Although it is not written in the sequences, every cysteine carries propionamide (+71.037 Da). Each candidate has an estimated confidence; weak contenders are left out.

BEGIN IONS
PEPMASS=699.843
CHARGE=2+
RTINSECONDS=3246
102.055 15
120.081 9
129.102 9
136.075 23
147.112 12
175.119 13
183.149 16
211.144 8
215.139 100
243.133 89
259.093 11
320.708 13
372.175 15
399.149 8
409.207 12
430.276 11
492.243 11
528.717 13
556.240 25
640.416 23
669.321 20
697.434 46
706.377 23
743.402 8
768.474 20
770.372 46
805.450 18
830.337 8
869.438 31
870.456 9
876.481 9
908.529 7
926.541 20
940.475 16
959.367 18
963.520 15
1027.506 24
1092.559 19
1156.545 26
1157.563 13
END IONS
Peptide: LEESAVTIM[Oxidation]FDK (prob. 99%)
PTMs: oxidation on M9; Monoisotopic mass: 1397.6748 Da; Matched intensity: 60%; Backbone bonds with an ion: 9 of 11; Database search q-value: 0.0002; Order not shown by the fragments: L1-E2, F10-D11
Peak identities: y1+ = 147.11 | y3+ = 409.21 | y4+ = 556.24 | y5+ = 669.32 | y6+ = 770.37 | y7+ = 869.44 | y8+ = 940.48 | y9+ = 1027.51 | y10+ = 1156.55 | b2+ = 243.13 | b3+ = 372.18 | y1-H2O+ = 129.10 | y4-CH4SO+ = 492.24 | y6-CH4SO+ = 706.38 | y8-CH4SO+ = 876.48 | a2+ = 215.14 | internal-EE = 259.09 | imm E = 102.06 | imm F = 120.08

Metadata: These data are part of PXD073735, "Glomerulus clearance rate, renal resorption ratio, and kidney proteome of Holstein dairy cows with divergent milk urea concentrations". The sample was obtained from Bos taurus. The sample: strain: German Holstein; material: kidney cortex and medulla; medium: total mixed ration, 15% crude protein. Proteolysis: trypsin. The peptides were measured on Q Exactive HF.